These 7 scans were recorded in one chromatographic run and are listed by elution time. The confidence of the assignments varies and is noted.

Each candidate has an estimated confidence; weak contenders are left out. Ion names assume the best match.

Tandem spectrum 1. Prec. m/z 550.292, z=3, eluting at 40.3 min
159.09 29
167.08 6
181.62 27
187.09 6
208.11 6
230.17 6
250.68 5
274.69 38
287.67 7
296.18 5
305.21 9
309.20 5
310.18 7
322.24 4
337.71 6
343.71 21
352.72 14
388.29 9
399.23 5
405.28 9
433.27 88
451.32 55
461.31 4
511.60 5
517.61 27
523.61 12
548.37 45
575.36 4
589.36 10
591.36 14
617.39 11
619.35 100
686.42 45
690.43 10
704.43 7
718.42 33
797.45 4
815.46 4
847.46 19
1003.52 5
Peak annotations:
b2 619.35
b1 433.27
y1 451.32
y2 548.37
y2 2+ 274.69
b3 718.42
Imm-W 159.09
b4 847.46
a2 591.36
y4-H3PO4 2+ 352.72
y3-H3PO4 617.39
a3 690.43
cleaved tag 305.21
a1 405.28
y4-H3PO4 704.43
b6-H3PO4 1003.52
y3-H3PO4 2+ 309.20
Proposed peptide: (tmtpro)-QWVESS(ph)PK(tmtpro) [probable]
Formula: C59[13C]14H116N13[15N]4O23P
Order not shown by the fragments: S5-S6

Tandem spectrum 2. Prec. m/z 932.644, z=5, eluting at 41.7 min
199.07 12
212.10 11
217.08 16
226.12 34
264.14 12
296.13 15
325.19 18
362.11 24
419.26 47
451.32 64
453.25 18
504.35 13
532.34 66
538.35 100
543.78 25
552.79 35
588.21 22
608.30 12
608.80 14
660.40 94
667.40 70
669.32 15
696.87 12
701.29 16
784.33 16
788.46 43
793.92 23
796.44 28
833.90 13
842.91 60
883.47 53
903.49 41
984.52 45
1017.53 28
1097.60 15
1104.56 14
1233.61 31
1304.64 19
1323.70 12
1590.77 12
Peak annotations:
y2 538.35
b3 660.40
y3 667.40
b2 532.34
y1 451.32
y12 2+ 842.91
y5 883.47
b1 419.26
y6 984.52
b4 788.46
b5 903.49
internal-QP 226.12
b8 1233.61
y4 796.44
b6 1017.53
internal-PPS(ph) 362.11
y12-H3PO4 2+ 793.92
internal-PPS(ph)PE 588.21
b9 1304.64
internal-QPQV 453.25
internal-PQV 325.19
internal-PPS(ph)PEL 701.29
internal-SE 217.08
y7 1097.60
internal-PQVQTD 669.32
b7 1104.56
a2 504.35
y12-H2O 2+ 833.90
internal-SE-H2O 199.07
y9 1323.70
b12 1590.77
y10-H3PO4 2+ 696.87
Proposed peptide: (tmtpro)-NIQQDNSEAGTQPQVQTDGQQTSQSPPS(ph)PELTSEESK(tmtpro) [secure]
Formula: C176[13C]14H307N50[15N]4O79P
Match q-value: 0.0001
Order not shown by the fragments: G10-Q12, P13-S25, P26-S28, P29-E30

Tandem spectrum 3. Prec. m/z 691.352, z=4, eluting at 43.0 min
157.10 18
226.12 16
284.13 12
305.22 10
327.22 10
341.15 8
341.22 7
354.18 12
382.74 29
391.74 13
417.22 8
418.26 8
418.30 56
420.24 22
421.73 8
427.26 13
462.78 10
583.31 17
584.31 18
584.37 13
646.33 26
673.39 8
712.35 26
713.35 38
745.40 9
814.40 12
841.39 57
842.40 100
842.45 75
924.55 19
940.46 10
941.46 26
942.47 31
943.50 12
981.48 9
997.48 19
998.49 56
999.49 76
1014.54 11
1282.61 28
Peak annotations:
y8 842.45
b1 418.30
y6 646.33
b7-H3PO4 924.55
b3-H3PO4 584.37
internal-PQQ 354.18
y9 943.50
y10 1014.54
cleaved tag 305.22
y7 745.40
y4 417.22
y8 2+ 421.73
Proposed peptide: (tmtpro)-LPS(ph)PTAAPQQSASQATPVTQGQGR [probable]
Formula: C107[13C]7H190N33[15N]2O42P
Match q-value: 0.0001
Order not shown by the fragments: P2-Q14, T19-Q20, G21-R24

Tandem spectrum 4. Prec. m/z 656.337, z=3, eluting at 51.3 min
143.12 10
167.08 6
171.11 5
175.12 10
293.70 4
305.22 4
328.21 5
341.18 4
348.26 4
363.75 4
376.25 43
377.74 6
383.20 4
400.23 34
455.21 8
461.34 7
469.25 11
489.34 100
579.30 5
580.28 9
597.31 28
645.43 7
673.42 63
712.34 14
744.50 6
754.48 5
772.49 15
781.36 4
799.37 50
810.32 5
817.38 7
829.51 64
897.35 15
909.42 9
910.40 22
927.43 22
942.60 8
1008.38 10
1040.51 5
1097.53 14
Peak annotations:
b2 489.34
b6 829.51
b4 673.42
y7-H3PO4 799.37
b1 376.25
y3 400.23
y5-H3PO4 597.31
y8-H3PO4 927.43
b5 772.49
y7 897.35
y6-H3PO4 712.34
y10-H3PO4 1097.53
y4-H3PO4 469.25
internal-GL-CO 143.12
y8-NH3 1008.38
y1 175.12
b7 942.60
a4 645.43
a2 461.34
a5 744.50
b5-H2O 754.48
y9-H3PO4 1040.51
internal-GL 171.11
y6 810.32
a1 348.26
cleaved tag 305.22
y3-NH3 383.20
internal-PSVG 341.18
Proposed peptide: (tmtpro)-ALPSVGLQSDQS(ph)PQR [secure]
Formula: C74[13C]7H137N22[15N]2O30P
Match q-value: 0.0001
Order not shown by the fragments: P3-S4, D10-S12, P13-Q14

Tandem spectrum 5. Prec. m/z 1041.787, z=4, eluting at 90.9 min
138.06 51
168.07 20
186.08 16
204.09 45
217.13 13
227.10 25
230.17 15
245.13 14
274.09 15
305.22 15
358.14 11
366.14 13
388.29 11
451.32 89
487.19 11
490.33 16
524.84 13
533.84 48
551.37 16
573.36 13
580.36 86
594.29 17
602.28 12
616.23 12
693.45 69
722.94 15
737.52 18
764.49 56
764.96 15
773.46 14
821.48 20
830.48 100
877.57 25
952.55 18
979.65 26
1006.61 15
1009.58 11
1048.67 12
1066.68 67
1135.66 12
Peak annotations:
b10 2+ 830.48
y1 451.32
y2 580.36
y3 693.45
b4 1066.68
y4 764.49
b4 2+ 533.84
b3 979.65
internal-PE 227.10
y5 877.57
b10-H2O 2+ 821.48
b1 737.52
b12 2+ 952.55
internal-PPPSTN 594.29
b3 2+ 490.33
b8 2+ 722.94
y6 1006.61
cleaved tag 305.22
b9 2+ 773.46
internal-PF 245.13
b5-H2O 2+ 573.36
b4-H2O 2+ 524.84
internal-PF-CO 217.13
y7 1135.66
b4-H2O 1048.67
internal-PFLED 602.28
internal-PEMEE 616.23
internal-PEM 358.14
internal-PEME 487.19
Proposed peptide: (tmtpro)-K(tmtpro)LESPPPSTNPFLEDETT(ph)PEMEELALEK(tmtpro) [favoured]; (tmtpro)-K(tmtpro)LESPPPSTNPFLEDET(ph)TPEMEELALEK(tmtpro) [outside chance]
The site of the modification is ambiguous.

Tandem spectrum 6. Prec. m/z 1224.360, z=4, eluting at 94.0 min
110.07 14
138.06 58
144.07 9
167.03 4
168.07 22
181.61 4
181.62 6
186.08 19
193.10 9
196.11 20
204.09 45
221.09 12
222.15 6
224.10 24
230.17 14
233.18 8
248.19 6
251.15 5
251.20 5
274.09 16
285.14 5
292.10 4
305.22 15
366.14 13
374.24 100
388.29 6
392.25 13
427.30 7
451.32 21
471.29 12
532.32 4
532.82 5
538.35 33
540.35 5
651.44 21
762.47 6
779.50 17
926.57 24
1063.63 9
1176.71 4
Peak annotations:
y2 538.35
y5 926.57
y1 451.32
y3 651.44
y4 779.50
cleaved tag 305.22
Imm-H 110.07
b2-H3PO4 471.29
y6 1063.63
y4-NH3 762.47
y6 2+ iso1 532.82
y7 1176.71
y6 2+ 532.32
Proposed peptide: (tmtpro)-S(ph)PPPPEEEAK(tmtpro)DEEEDQTLVNLDTYTSDLHFQISK(tmtpro) [uncertain]

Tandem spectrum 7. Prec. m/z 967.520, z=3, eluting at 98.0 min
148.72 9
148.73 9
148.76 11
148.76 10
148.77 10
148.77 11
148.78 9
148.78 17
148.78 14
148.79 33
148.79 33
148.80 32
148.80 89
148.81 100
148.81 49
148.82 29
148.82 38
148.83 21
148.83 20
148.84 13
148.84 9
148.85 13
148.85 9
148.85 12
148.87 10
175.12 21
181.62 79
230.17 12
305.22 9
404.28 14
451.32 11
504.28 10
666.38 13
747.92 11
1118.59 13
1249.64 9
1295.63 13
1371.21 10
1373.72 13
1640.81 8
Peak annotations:
y1 175.12
b1 404.28
b3 666.38
y4 504.28
cleaved tag 305.22
Proposed peptide: (tmtpro)-VFDK(tmtpro)YMTISGFQIEETIDR [probable]
Formula: C119[13C]14H208N26[15N]4O39S
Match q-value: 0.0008
Order not shown by the fragments: F2-D3, K4-E15, T16-D18

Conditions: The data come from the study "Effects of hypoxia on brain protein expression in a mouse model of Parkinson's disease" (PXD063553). The analysed material came from Mus musculus. The study tests whether chronic continuous hypoxia (11% oxygen) prevents neurodegeneration in a mouse Parkinson's disease model made by intrastriatal injection of alpha-synuclein preformed fibrils, with alpha-synuclein monomer as the control. Substantia nigra proteomes and phosphoproteomes from four groups (monomer or fibril injection, each under normoxia or hypoxia) were quantified by TMTpro multiplexing. Proteolysis was carried out with trypsin. The technique used to fragment the peptides was HCD.